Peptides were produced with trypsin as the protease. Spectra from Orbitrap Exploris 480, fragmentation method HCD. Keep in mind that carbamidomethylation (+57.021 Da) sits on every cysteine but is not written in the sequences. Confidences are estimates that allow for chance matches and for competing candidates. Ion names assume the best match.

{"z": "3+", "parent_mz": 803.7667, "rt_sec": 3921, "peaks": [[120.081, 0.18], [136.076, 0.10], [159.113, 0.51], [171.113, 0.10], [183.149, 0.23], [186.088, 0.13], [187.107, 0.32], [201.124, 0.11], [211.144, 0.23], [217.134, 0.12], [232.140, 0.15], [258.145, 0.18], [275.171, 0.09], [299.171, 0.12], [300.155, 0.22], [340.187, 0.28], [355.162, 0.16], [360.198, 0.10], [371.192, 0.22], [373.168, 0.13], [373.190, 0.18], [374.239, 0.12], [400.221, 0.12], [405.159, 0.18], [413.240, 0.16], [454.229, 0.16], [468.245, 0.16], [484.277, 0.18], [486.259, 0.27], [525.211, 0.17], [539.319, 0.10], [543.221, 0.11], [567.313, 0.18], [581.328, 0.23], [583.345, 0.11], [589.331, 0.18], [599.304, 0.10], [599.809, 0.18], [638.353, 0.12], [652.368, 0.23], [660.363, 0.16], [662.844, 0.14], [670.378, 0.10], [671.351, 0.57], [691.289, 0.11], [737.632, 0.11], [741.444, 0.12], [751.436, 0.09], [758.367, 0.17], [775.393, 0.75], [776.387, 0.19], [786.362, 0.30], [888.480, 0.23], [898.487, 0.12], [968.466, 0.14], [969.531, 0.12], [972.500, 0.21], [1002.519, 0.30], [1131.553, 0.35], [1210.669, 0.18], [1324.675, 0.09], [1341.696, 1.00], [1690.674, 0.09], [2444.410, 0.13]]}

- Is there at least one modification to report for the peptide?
  Nope.

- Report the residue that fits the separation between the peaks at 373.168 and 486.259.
  The residue matching the gap of 113.091 is leucine or isoleucine (L/I), residue mass 113.084.

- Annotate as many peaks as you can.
  275.171 (y2 +QK), 374.239 (y3 +V), 589.331 (y5 +SQ), 660.363 (y6 +A), 775.393 (y7 +D), 888.480 (y8 +I), 1002.519 (y9 +N), 1131.553 (y10 +E), 1341.696 (y12 +PL), 671.351 (y12²⁺), 187.107 (b2 +SV), 258.145 (b3 +A), 373.168 (b4 +D), 486.259 (b5 +I), 670.378 (b7 +IA), 898.487 (b9 +VE), 969.531 (b10 +A), 758.367 (y7-NH3), 1324.675 (y12-NH3), 662.844 (y12-NH3²⁺), 355.162 (b4-H2O), 468.245 (b5-H2O), 581.328 (b6-H2O), 652.368 (b7-H2O), 751.436 (b8-H2O), 159.113 (a2), 171.113 (internal VA), 183.149 (internal PL-CO), 211.144 (internal PL), 300.155 (internal ADI), 340.187 (internal PLE), 371.192 (internal AVEA), 413.240 (internal ADII), 454.229 (internal PLEN), 567.313 (internal PLENI)

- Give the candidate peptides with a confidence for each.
  SVADIIAVEAVPLENIDASQVQK (prob. 0.99)